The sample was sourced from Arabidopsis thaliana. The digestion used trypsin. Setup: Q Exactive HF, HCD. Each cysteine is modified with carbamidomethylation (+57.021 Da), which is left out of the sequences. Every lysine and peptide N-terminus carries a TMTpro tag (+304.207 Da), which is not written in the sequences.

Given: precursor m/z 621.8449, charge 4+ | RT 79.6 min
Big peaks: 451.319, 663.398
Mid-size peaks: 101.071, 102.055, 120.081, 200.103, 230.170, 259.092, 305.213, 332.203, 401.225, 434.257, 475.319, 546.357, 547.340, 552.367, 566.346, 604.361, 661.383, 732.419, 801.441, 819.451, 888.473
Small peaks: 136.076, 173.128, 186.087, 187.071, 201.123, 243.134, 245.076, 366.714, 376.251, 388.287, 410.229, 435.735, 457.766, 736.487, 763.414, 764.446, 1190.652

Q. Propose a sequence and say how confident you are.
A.
1) AVADASSVASELDEVLATK (confidence 0.99)

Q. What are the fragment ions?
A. 451.319 is y1+ | 552.367 is y2+ | 736.487 is y4+ | 376.251 is b1+ | 475.319 is b2+ | 546.357 is b3+ | 661.383 is b4+ | 732.419 is b5+ | 819.451 is b6+ | 801.441 is b6-H2O+ | 888.473 is b7-H2O+ | 102.055 is immonium E | 305.213 is tag ion